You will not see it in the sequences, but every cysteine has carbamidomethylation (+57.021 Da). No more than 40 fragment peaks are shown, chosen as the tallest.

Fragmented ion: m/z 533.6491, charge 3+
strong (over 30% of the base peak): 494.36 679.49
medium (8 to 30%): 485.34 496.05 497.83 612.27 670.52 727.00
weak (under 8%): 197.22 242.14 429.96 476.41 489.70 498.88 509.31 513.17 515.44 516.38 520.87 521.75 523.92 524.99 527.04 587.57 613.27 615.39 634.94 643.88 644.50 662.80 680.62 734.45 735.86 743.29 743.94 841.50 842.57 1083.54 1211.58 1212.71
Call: IKALADEREAVQKK
Confidence: very strong
Formula: C69H123N21O22
Error: +6.4 ppm
Explained intensity: 78%
Bond coverage: 7 of 13
Order not fixed by the main ion series: A5-D6, E7-Q12
Labelled peaks: 242.14 -> b2, 494.36 -> y8^2, 496.05 -> y13^3, 587.57 -> y10^2, 612.27 -> b6, 613.27 -> b6 M+1, 643.88 -> y11^2, 662.80 -> b12^2, 670.52 -> y12-H2O^2, 679.49 -> y12^2, 727.00 -> b13^2, 743.29 -> y13^2, 841.50 -> y7-NH3, 842.57 -> y7-NH3 M+1

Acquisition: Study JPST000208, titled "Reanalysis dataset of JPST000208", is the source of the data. In terms of species, the sample is from Homo sapiens. Experimental condition: material: cultured cells; health: colorectal cancer; mixed cell lines: SW480 (non-metastatic) and SW620 (metastatic). Protein cleavage by trypsin. Tandem mass spectra were obtained on LTQ Orbitrap Velos. Low-resolution MS/MS; allow 0.5 m/z on fragment masses.